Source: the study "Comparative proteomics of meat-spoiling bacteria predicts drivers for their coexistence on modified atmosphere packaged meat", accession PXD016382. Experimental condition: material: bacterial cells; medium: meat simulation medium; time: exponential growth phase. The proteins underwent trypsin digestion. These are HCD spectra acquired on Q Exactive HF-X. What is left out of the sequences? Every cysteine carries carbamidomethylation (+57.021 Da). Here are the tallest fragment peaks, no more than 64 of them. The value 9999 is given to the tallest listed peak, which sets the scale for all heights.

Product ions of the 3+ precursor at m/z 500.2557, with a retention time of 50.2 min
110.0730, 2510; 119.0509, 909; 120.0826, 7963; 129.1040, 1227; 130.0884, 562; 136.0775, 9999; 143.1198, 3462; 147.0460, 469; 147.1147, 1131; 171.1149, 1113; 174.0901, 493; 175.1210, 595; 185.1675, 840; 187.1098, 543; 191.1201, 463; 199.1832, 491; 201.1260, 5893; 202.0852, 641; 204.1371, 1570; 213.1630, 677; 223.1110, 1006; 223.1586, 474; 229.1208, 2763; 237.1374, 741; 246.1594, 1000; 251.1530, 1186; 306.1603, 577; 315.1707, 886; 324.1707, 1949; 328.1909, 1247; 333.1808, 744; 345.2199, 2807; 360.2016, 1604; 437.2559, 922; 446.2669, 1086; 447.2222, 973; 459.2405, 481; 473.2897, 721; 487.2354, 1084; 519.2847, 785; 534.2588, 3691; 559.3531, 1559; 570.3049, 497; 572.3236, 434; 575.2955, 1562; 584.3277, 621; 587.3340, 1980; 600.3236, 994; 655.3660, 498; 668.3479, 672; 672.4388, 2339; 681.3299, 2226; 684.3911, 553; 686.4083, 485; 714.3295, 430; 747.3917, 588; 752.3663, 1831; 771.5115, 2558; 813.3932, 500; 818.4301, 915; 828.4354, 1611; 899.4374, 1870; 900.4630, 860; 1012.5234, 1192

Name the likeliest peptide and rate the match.
YSVHLFAFSNEGK
Confidence in the match: 99%

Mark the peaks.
{"110.0730": "immonium H", "120.0826": "immonium F", "129.1040": "y1-H2O", "130.0884": "y1-NH3", "136.0775": "immonium Y", "147.1147": "y1", "174.0901": "internal SN-CO", "187.1098": "y2-NH3", "202.0852": "internal SN", "204.1371": "y2", "223.1110": "a2", "223.1586": "internal HL-CO", "237.1374": "internal VH", "251.1530": "internal HL", "306.1603": "internal SVH-H2O", "315.1707": "y3-H2O", "324.1707": "internal SVH", "333.1808": "y3", "437.2559": "internal SVHL", "447.2222": "y4", "459.2405": "a4", "487.2354": "b4", "534.2588": "y5", "572.3236": "a5", "575.2955": "y10++", "600.3236": "b5", "668.3479": "y12++", "681.3299": "y6", "747.3917": "b6", "752.3663": "y7", "818.4301": "b7", "899.4374": "y8", "1012.5234": "y9"}
Looks chimeric with: DIVLLTPTK/2 at m/z 500.31, with b2 229.1208, b3 328.1909, y3 345.2199, y4 446.2669, y5 559.3531, y6 672.4388, y7 771.5115